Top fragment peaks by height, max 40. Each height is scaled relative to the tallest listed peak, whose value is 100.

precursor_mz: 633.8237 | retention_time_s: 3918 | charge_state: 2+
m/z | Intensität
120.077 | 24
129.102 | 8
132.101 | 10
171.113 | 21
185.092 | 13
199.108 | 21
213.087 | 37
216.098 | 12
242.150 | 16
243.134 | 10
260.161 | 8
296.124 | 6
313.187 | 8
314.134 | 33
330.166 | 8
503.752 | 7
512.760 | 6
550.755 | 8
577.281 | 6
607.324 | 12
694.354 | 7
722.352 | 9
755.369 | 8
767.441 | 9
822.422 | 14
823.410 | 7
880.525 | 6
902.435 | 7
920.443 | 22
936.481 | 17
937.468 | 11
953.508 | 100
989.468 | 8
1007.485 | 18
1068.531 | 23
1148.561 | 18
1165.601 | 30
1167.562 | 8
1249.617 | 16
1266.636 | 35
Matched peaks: y1 at 132.101, a2 at 171.113, int. PS at 185.092, b2 at 199.108, int. PD at 213.087, int. SQ at 216.098, y2-H2O at 242.150, y2-NH3 at 243.134, y2 at 260.161, b3-H2O at 296.124, int. PSK at 313.187, b3 at 314.134, y3-NH3 at 330.166, int. PSKFF at 607.324, int. PSKFFS at 694.354, b7-H2O at 755.369, b8-H2O at 902.435, b8 at 920.443, y8-NH3 at 936.481, y8 at 953.508, b9-H2O at 989.468, b9 at 1007.485, y9 at 1068.531, y10-NH3 at 1148.561, y10 at 1165.601, parent at 1266.636
Ranked matches:
#1 TPDPSKFFSQL (confident, 99%)
Modified residues: none
Molecular formula: C59H87N13O18
Theoretical neutral mass: 1265.6292 Da

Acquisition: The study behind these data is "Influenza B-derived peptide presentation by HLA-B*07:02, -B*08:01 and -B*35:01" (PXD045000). Sample species: Homo sapiens. Recorded for this sample: strain: C1R.B*07:02; material: B-lymphoblastoid cells; genotype: transfected with HLA-B*07:02; treatment: uninfected; extract: HLA class I peptides immunopurified with W6/32 antibody; fraction: pool 7. The peptides were measured without protease digestion. Acquired on Q Exactive.